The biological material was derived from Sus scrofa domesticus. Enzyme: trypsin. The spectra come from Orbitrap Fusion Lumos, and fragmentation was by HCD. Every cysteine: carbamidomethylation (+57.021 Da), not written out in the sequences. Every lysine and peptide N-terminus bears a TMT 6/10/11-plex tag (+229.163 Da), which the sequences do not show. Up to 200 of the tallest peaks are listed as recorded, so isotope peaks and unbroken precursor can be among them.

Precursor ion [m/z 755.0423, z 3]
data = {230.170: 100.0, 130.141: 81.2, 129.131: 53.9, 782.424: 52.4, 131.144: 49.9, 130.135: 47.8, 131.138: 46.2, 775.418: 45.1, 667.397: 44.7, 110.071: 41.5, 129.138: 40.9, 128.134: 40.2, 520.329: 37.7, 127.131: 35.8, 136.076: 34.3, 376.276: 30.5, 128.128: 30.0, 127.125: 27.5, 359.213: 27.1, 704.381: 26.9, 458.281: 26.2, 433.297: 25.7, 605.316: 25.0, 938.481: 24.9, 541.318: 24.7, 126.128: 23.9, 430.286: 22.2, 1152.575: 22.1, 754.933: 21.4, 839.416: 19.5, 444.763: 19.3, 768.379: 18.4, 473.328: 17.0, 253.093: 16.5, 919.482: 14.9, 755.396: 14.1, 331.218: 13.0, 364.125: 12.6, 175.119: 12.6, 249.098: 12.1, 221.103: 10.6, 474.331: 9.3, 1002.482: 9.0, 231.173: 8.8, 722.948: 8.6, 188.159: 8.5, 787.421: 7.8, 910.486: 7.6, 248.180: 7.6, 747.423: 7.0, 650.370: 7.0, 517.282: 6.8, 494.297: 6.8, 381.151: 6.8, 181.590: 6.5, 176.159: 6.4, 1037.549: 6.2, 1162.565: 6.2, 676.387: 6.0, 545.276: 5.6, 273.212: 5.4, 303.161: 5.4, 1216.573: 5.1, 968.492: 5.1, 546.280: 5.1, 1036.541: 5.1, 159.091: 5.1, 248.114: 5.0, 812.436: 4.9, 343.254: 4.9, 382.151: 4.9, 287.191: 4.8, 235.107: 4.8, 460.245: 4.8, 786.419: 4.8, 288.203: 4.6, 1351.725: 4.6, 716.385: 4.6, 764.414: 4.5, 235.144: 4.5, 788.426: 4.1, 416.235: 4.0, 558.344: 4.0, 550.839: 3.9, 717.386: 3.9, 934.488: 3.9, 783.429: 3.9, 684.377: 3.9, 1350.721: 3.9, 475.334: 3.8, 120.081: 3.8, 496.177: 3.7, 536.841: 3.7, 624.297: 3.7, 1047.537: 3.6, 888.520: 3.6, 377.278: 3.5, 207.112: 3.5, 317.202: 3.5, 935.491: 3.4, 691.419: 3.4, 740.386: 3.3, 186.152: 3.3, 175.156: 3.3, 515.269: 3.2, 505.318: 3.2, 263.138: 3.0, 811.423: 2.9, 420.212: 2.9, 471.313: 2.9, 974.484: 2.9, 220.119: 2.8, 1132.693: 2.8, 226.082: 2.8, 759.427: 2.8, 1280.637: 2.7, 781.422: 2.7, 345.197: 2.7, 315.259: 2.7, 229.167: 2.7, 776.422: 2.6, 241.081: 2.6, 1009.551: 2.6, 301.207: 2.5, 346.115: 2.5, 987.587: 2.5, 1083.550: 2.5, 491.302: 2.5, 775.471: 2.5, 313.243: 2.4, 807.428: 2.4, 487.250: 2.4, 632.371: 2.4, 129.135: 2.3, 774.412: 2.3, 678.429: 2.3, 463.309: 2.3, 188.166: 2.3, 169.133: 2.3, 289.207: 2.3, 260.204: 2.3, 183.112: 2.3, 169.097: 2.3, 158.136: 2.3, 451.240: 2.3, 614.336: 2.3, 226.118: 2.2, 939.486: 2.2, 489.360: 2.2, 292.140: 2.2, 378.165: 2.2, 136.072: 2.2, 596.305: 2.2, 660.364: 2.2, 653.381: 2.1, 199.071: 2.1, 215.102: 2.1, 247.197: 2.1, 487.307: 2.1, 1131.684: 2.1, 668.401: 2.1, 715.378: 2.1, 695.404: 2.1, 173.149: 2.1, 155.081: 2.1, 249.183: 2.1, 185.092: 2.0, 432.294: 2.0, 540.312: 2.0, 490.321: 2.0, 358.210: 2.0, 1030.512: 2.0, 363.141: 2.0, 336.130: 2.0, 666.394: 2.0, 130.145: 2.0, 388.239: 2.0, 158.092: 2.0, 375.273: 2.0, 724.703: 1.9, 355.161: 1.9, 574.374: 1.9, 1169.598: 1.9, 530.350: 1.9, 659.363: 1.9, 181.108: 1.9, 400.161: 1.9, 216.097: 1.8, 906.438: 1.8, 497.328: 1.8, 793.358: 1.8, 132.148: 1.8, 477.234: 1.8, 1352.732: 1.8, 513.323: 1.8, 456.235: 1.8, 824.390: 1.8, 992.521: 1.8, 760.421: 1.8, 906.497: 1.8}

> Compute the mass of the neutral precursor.
2262.105 Da. Working: subtract the proton mass 1.00728 from the m/z, then multiply by 3.

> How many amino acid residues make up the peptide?
The peptide is 15 residues long.

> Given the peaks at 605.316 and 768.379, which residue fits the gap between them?
The gap comes to 163.063. The residue that fits is tyrosine (Y), residue mass 163.063.

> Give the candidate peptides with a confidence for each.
{"EVM(+15.99)YAYVDQHDFSGK": "confident"}

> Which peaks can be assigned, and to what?
- imm H, 110.07
- imm F, 120.08
- reporter, 126.13
- reporter, 127.13
- reporter, 127.13
- reporter, 128.13
- reporter, 128.13
- reporter, 129.13
- reporter, 129.14
- reporter, 129.14
- reporter, 130.14
- reporter, 130.14
- reporter, 130.15
- reporter, 131.14
- reporter, 131.14
- reporter iso1, 132.15
- imm Y, 136.08
- internal-YA-CO, 207.11
- internal-VD, 215.10
- intact tag, 230.17
- intact tag iso1, 231.17
- internal-YA, 235.11
- internal-YV-CO, 235.14
- internal-HD, 253.09
- internal-YV, 263.14
- a1, 331.22
- b1, 359.21
- y1, 376.28
- y1 iso1, 377.28
- internal-YVD, 378.17
- internal-DQH, 381.15
- internal-HDF, 400.16
- a2, 430.29
- y2, 433.30
- y6-H2O++, 451.24
- b2, 458.28
- y6++, 460.25
- internal-DQHD, 496.18
- y7-H2O++, 515.27
- y3, 520.33
- b3-CH4SO, 541.32
- b3, 605.32
- y4-NH3, 650.37
- y4, 667.40
- y4 iso1, 668.40
- b4-CH4SO, 704.38
- a4, 740.39
- y5-H2O, 764.41
- b4, 768.38
- b5-CH4SO, 775.42
- b5-CH4SO iso1, 776.42
- y5, 782.42
- y5 iso1, 783.43
- a5, 811.42
- b5, 839.42
- y6, 919.48
- b6-CH4SO, 938.48
- b6-CH4SO iso1, 939.49
- a6, 974.48
- b6, 1002.48
- y7-NH3, 1030.51
- b7-CH4SO, 1037.55
- y7, 1047.54
- b8-CH4SO, 1152.58
- y8, 1162.57
- b8, 1216.57
- b9-CH4SO, 1280.64

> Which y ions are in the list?
y1, y2, y3, y4, y5, y6, y7 and y8.

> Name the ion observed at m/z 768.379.
Assignment for m/z 768.379: b4, i.e. the first 4 residues (EVMY), charge 1+.